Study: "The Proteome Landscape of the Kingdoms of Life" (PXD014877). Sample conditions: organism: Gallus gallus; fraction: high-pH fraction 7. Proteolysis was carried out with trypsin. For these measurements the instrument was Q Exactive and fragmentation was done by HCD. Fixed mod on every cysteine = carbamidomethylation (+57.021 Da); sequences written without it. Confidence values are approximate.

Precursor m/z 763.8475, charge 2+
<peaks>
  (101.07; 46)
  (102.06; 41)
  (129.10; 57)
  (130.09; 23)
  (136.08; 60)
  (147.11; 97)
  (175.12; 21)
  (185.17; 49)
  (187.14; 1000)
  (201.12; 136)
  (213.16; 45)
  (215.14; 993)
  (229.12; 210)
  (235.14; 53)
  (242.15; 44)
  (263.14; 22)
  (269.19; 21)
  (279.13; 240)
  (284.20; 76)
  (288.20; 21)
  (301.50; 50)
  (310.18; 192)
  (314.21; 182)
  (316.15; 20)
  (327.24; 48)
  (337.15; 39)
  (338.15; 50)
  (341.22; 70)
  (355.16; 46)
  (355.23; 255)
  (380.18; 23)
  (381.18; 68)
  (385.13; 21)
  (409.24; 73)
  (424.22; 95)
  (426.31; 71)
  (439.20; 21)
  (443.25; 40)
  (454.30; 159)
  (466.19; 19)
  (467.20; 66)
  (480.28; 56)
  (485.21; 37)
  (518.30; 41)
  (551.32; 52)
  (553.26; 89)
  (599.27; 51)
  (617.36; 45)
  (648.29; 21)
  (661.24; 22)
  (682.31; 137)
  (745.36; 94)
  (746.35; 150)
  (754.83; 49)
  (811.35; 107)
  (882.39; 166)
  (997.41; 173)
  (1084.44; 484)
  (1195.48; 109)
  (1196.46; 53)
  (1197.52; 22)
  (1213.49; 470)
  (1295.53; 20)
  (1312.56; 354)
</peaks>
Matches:
#1 TLVESDAEEENYK	secure, 99%
Modifications: none; Calculated mass: 1525.6784 Da; Precursor error: +1.3 ppm; Intensity explained: 70%; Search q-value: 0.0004; Protein's organism: Gallus gallus; Order taken from the database: T1-L2
Annotated peaks:
187.14 a2
215.14 b2
1084.44 y9
1213.49 y10
1312.56 y11
229.12 VE internal
310.18 y2
314.21 b3
997.41 y8
882.39 y7
682.31 y5
201.12 VE-CO internal
1195.48 y10-H2O
811.35 y6
147.11 y1
424.22 y3
553.26 y4
136.08 imm(Y)
129.10 y1-H2O
1196.46 y10-NH3
185.17 LV-CO internal
213.16 LV internal
102.06 imm(E)
443.25 b4
130.09 y1-NH3
1295.53 y11-NH3
316.15 VES internal